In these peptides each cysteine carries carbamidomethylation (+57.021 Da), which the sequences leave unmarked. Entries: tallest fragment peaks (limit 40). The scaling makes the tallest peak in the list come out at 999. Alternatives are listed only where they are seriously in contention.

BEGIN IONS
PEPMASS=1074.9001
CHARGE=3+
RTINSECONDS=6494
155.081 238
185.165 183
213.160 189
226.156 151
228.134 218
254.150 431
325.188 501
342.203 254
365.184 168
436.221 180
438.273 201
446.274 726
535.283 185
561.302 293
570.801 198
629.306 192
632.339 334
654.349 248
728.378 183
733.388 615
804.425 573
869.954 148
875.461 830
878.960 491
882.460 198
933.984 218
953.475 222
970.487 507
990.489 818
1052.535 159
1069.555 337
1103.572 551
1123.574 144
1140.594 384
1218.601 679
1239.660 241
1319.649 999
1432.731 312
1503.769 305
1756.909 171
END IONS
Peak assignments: 446.274: y4 | 561.302: y5 | 632.339: y6 | 733.388: y7 | 804.425: y8 | 875.461: y9 | 990.489: y10 | 1103.572: y11 | 1218.601: y12 | 1319.649: y13 | 1432.731: y14 | 1503.769: y15 | 1756.909: y18 | 878.960: y18++ | 213.160: b2 | 342.203: b3 | 728.378: b7 | 970.487: b9 | 1069.555: b10 | 1140.594: b11 | 1239.660: b12 | 869.954: y18-H2O++ | 933.984: y19-H2O++ | 1052.535: b10-NH3 | 1123.574: b11-NH3 | 185.165: a2 | 155.081: int. PG | 228.134: int. QV | 254.150: int. PGV | 325.188: int. VQP | 438.273: int. PGVAL
Peptide: VLEVDTANQVAVVQPGVALTDLDAATADTGLR (prob. 99%)
Modified residues: none | Monoisotopic mass: 3221.6780 Da | Source protein: Uncharacterized FAD-linked oxidoreductase Rv2280 (Rv2280, P9WIT1)

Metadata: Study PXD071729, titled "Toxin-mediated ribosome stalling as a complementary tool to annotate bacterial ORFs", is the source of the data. The sample material stems from Mycobacterium tuberculosis H37Rv. The digest was prepared with trypsin. Instrument | Orbitrap Eclipse.